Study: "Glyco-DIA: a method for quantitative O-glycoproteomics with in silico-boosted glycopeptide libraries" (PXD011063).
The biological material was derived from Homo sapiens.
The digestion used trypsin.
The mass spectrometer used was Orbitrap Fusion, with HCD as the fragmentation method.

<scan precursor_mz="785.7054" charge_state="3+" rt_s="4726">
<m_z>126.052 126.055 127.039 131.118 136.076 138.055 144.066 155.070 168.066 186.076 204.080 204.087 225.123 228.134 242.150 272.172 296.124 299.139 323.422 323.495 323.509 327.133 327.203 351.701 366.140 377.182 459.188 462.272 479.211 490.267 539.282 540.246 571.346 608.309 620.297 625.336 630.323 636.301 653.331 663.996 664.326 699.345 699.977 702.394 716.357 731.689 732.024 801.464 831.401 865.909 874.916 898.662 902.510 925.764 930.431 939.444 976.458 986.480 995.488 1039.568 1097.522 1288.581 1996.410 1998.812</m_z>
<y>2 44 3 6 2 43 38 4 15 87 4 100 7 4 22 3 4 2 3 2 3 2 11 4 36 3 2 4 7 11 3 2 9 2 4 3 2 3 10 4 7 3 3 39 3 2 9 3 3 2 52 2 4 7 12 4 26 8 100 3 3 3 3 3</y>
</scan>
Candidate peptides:
  IQSTYDQDHTVPAYVPR with O-linked sugar of composition HexNAc1Hex1 (+365.132 Da) (unlocalised) - 90%
Fragment matches: 995.488 -> Y0++ | 204.087 -> HexNAc | 186.076 -> HexNAc-H2O | 874.916 -> y15++ | 138.055 -> HexNAc fragment | 702.394 -> y6 | 144.066 -> HexNAc fragment | 366.140 -> HexHexNAc | 242.150 -> b2 | 168.066 -> HexNAc-2H2O | 930.431 -> y16-NH3++ | 225.123 -> b2-NH3 | 664.326 -> Y0+++ isotope | 351.701 -> y6++ | 663.996 -> Y0+++ | 902.510 -> y8 | 272.172 -> y2 | 831.401 -> y14++ | 801.464 -> y7 | 1039.568 -> y9 | 699.345 -> y12++ | 1288.581 -> b11 | 731.689 -> Y1+++ | 865.909 -> y15-H2O++ | 136.076 -> immonium Y